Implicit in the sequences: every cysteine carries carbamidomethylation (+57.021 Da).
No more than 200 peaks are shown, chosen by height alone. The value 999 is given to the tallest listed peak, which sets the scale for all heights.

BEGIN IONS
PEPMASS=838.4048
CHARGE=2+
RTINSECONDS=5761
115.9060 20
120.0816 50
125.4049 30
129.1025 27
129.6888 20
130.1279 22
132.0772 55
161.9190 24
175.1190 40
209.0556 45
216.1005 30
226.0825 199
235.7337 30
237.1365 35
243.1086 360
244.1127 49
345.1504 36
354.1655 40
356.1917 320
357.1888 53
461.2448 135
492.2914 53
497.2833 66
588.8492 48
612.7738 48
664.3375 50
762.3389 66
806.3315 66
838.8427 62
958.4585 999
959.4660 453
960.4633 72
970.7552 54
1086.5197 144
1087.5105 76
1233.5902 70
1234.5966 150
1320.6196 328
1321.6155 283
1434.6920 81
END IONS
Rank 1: NQLSFQPVGEDAQSR
Match confidence: almost certain, 99%
Modifications: none
Elemental formula: C70H110N22O26
Monoisotopic mass: 1674.7962 Da
Precursor mass error: -0.7 ppm
Protein match: Large ribosomal subunit protein uL6 (rplF, P56034)
Protein positions: 48-62
Identified fragments: 120.0816 imm F, 175.1190 y1, 226.0825 b2-NH3, 243.1086 b2, 244.1127 b2 M+1, 356.1917 b3, 461.2448 y4, 762.3389 y7, 958.4585 y9, 959.4660 y9 M+1, 960.4633 y9 M+2, 1086.5197 y10, 1233.5902 y11, 1320.6196 y12, 1321.6155 y12 M+1

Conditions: Sample details: organism: Helicobacter pylori. Enzyme: trypsin.